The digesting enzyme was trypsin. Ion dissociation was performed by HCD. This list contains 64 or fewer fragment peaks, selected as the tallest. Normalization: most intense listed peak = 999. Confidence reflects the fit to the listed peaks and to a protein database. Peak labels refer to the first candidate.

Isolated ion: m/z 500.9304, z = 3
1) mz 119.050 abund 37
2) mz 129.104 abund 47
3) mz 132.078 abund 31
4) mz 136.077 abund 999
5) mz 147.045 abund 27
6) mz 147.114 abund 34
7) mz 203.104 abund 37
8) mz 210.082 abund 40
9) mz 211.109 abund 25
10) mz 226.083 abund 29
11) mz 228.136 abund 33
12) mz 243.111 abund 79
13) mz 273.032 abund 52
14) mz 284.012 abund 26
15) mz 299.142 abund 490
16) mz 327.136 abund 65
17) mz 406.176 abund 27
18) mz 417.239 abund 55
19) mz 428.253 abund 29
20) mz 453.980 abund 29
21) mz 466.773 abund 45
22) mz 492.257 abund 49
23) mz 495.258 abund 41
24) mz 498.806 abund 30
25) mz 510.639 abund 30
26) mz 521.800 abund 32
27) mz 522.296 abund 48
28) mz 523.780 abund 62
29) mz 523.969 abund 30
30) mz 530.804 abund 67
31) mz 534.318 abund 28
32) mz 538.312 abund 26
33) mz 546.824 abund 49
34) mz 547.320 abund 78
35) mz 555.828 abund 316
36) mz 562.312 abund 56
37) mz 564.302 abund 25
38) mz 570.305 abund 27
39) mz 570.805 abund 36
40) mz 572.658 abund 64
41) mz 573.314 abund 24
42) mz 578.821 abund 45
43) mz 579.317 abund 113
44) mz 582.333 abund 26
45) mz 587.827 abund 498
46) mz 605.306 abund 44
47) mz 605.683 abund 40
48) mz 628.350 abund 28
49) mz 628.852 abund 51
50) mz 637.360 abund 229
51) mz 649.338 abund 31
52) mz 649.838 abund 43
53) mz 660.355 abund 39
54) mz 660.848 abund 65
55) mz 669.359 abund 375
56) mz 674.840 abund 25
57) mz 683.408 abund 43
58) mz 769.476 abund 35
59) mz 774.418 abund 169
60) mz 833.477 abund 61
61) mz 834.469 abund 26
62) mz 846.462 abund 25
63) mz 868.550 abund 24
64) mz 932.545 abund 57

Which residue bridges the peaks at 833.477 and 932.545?
Between the peaks lies a gap of 99.068, matching valine (V), for which the residue mass is 99.068.

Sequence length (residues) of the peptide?
Residue count: 12.

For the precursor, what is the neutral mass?
M = (m/z − 1.00728) × 3 = 1499.769 Da.

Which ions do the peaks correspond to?
136.08 is Y immonium, 587.83 is y10(2+), 299.14 is a2, 669.36 is y11(2+), 555.83 is y10-64(2+), 637.36 is y11-64(2+), 579.32 is y10-17(2+), 243.11 is internal NQ, 530.80 is y9(2+), 660.85 is y11-17(2+), 327.14 is b2, 833.48 is y7, 932.55 is y8, 417.24 is y7(2+), 492.26 is y4, 522.30 is y9-17(2+), 129.10 is y1-18, 578.82 is y10-18(2+), 466.77 is y8(2+), 495.26 is precursor-17(3+), 660.36 is y11-18(2+), 769.48 is y7-64, 147.11 is y1, 228.14 is internal QV, 521.80 is y9-18(2+), 498.81 is y9-64(2+), 428.25 is y4-64, 406.18 is internal YNQ

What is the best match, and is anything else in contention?
YYNQVGRKPTM[Oxidation]K
Confidence in the match: 99%
Other candidates: n/a